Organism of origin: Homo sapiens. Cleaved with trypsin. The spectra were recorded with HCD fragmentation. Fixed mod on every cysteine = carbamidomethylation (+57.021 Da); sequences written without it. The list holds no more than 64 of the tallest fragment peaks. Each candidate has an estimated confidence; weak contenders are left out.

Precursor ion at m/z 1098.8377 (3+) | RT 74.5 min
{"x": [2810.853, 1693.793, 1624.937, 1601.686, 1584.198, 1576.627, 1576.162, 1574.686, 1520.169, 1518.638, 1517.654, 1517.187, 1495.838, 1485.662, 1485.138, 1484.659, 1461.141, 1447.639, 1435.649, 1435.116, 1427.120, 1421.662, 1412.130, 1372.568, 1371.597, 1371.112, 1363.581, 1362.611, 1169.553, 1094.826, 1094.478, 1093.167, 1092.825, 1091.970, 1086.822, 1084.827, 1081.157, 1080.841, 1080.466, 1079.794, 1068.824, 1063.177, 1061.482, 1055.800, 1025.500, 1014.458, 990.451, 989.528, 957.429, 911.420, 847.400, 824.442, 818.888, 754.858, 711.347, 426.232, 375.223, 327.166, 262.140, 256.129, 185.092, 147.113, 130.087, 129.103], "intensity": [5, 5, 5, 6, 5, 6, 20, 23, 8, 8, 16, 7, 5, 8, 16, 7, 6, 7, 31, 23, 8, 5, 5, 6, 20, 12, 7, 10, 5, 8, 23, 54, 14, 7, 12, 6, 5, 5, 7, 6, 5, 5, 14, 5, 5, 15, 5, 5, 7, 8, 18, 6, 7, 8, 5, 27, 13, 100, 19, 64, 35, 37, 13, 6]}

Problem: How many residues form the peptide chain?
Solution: Residues: 37.

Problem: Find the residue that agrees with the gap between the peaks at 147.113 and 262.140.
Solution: Peak-to-peak difference 115.027; matches aspartate (D), residue mass 115.027.

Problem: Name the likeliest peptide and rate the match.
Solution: (ac)-AAAAVQGGRSGGSGGCSGAGGASNCGTGSGRSGLLDK - secure

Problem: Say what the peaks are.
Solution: y1-H2O (129.10); y1-NH3 (130.09); y1 (147.11); b2 (185.09); b3 (256.13); y2 (262.14); b4 (327.17); y3 (375.22); b5 (426.23); y14²⁺ (711.35); y15²⁺ (754.86); y17²⁺ (818.89); b9 (824.44); y18²⁺ (847.40); y20²⁺ (911.42); y10 (989.53); b12 (1025.50); y24²⁺ (1091.97); precursor-H2O³⁺ (1092.83); precursor-NH3³⁺ (1093.17); b14 (1169.55); y31-NH3²⁺ (1362.61); y31²⁺ (1371.11); y14 (1421.66); y32²⁺ (1435.12); y33²⁺ (1484.66); b35²⁺ (1517.19); y34²⁺ (1520.17); b36²⁺ (1574.69); b19 (1601.69); y18 (1693.79)

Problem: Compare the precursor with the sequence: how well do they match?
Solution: The theoretical m/z is 1098.8360, which gives an error of +1.5 ppm.

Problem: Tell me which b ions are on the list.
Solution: b2, b3, b4, b5, b9, b12, b14, b19, b35 and b36.